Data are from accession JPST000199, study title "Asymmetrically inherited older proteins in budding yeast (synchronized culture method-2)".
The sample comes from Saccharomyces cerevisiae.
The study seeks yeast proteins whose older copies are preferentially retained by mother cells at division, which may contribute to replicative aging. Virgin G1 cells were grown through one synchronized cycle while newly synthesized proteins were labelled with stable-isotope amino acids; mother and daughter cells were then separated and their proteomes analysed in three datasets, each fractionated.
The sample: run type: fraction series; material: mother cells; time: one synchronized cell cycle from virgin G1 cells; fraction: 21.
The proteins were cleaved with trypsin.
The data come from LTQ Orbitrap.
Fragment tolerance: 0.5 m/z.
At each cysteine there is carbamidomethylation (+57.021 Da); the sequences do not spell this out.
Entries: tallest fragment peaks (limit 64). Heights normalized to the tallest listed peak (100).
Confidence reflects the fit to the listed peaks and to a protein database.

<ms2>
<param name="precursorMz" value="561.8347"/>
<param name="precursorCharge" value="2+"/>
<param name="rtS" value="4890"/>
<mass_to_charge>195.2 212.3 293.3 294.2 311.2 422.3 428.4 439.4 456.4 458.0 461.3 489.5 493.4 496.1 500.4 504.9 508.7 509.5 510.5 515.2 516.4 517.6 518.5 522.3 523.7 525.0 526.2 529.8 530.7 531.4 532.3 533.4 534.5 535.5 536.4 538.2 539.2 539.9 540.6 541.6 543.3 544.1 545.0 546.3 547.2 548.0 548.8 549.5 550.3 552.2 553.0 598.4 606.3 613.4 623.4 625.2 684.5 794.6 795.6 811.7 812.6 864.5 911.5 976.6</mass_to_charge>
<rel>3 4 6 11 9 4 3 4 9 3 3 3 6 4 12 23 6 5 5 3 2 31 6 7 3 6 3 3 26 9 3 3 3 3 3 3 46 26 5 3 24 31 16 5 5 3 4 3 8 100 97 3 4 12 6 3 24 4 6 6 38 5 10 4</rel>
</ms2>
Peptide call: NPVQAISLFK[Label:13C(6)] (99%)
PTMs: a heavy SILAC label on K10 | Elemental formula: C46[13C]6H85N13O14 | Theoretical neutral mass: 1121.6540 Da | Explained intensity: 37% | Bond coverage: 6 of 9 | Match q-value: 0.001 | Source protein: Heme A synthase COX15 (COX15, P40086) | Protein positions: 272-281 | Taxon: Saccharomyces cerevisiae | Order not fixed by the main ion series: S7-K10
Peak annotations: {"500.4": "y4", "613.4": "y5", "684.5": "y6", "812.6": "y7", "911.5": "y8", "456.4": "y8(2+)", "504.9": "y9(2+)", "212.3": "b2", "311.2": "b3", "439.4": "b4", "623.4": "b6", "794.6": "y7-H2O", "195.2": "b2-NH3", "293.3": "b3-H2O", "294.2": "b3-NH3", "422.3": "b4-NH3", "553.0": "parent-H2O(2+)"}